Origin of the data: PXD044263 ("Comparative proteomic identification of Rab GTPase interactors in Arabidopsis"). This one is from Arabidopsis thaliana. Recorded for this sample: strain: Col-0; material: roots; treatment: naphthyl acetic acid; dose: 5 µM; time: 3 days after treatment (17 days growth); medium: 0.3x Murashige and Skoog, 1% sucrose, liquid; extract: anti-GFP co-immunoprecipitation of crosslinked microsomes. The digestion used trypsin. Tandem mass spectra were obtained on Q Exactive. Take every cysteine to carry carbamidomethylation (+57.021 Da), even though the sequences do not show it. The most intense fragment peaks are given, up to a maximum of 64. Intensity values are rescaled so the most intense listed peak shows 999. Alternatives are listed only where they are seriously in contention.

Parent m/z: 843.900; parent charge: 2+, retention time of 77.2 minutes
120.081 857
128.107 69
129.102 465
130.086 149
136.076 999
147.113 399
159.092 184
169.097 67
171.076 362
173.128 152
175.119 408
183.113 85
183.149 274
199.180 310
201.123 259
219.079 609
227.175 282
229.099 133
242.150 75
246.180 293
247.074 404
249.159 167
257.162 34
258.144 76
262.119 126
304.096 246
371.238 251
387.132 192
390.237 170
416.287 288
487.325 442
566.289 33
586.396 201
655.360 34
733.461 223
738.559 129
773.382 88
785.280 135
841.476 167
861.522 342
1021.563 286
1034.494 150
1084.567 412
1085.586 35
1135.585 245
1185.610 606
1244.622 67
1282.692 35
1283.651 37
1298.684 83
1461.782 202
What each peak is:
147.113: y1
246.180: y2
416.287: y4
487.325: y5
586.396: y6
733.461: y7
861.522: y9
1021.563: y10
1135.585: y11
247.074: b2
304.096: b3
129.102: y1-H2O
130.086: y1-NH3
387.132: b4-H2O
219.079: a2
242.150: int(AGI)
262.119: int(FN)
120.081: Imm-F
Rank 1: DMGTFNCGAFVAGIVK 99%
Mods: only the fixed ones
Monoisotopic mass: 1685.7905 Da
Matched intensity: 47%
Bond coverage: 11 of 15
From protein: Trafficking protein particle complex subunit (TRAPPC5, Q9FGU1)
Location: 134-149
Order not fixed by the main ion series: D1-M2, T4-F5, G8-A9, G13-I14